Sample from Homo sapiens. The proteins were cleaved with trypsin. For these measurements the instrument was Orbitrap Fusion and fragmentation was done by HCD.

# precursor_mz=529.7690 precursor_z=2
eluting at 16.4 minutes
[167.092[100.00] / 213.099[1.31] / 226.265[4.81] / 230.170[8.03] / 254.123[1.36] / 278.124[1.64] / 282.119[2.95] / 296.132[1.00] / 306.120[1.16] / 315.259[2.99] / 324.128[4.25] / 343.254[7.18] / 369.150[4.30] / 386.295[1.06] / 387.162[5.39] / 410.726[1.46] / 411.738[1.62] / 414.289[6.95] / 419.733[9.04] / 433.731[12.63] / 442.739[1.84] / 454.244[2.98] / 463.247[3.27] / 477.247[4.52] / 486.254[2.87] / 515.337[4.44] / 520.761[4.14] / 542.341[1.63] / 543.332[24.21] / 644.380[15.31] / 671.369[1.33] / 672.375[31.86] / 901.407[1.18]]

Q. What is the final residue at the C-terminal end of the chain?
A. The residue is serine (S).

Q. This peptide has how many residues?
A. Peptide length = 7 residues.

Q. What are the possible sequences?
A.
#1 (tmt)-LAEEH(cam)SS (confidence 90%)

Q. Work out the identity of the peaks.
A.
387.162	y3 +H(cam)SS
343.254	b1 +(tmt)-L
414.289	b2 +A
543.332	b3 +E
672.375	b4 +E
433.731	b5(2+) +H(cam)
477.247	b6(2+) +S
369.150	y3-H2O
315.259	a1
386.295	a2
515.337	a3
644.380	a4
520.761	precursor-H2O(2+)
230.170	tag ion

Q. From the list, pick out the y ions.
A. y3.